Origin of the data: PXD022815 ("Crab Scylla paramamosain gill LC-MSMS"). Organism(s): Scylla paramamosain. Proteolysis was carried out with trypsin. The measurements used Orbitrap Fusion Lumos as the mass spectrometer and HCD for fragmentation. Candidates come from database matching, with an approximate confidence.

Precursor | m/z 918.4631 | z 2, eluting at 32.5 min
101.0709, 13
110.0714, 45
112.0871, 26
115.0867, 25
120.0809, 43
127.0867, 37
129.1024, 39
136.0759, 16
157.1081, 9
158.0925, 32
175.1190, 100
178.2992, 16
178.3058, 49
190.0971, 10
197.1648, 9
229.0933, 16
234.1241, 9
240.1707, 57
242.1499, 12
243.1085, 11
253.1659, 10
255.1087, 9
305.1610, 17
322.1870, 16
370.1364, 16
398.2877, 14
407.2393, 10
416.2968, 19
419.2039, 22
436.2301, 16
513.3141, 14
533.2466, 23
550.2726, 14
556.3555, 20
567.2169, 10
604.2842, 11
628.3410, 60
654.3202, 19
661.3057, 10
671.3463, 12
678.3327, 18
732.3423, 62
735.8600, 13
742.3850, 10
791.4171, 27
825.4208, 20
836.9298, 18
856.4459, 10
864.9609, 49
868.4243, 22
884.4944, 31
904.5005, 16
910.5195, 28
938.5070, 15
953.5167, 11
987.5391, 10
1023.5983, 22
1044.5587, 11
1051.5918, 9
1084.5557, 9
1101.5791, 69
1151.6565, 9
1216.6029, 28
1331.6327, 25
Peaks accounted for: -
Matches: no peptide assigned